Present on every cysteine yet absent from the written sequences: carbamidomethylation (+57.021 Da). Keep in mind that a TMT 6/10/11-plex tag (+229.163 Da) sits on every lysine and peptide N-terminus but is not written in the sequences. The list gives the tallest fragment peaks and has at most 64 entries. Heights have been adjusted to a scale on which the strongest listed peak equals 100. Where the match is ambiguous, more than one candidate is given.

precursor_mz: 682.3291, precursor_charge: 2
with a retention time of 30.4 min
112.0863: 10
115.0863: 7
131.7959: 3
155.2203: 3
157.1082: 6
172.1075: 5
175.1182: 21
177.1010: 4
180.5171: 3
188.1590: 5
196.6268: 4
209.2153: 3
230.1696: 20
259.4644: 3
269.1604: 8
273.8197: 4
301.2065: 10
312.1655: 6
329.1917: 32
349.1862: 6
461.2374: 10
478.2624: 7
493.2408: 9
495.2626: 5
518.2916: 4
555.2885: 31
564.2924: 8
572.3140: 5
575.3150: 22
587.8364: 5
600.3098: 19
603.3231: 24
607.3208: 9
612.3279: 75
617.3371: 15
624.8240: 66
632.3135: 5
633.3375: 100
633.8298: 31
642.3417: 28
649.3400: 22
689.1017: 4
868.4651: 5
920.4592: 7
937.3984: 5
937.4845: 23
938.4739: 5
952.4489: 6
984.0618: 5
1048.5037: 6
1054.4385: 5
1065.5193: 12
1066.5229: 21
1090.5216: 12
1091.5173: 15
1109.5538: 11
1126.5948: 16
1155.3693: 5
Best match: ACRPPGS[Phospho]PGR - 0.99
Elemental formula: C50[13C]4H92N18[15N]O18PS
Mass error: +0.4 ppm
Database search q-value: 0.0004
Protein's organism: Homo sapiens
Precursor neutral mass: 1362.644 Da
Order taken from the database: P4-G6, P8-G9
Peak identities: Imm-R-NH3 = 112.09; y1-H2O = 157.11; y1 = 175.12; tag ion = 230.17; b1 = 301.21; y3-NH3 = 312.17; y3 = 329.19; b2 = 461.24; b3-NH3 = 600.31; b3 = 617.34; p-H3PO4++ = 633.34; y7-H3PO4 = 649.34; b6 = 868.47; b7-H3PO4 = 937.48

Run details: This sample is of Homo sapiens origin. Conditions of this sample: material: biliary tract cancer cells; strain: KKU-055; time: 30 min; extract: Fe(III)-IMAC phosphopeptide enrichment. For digestion, trypsin was used. These spectra were measured on Q Exactive.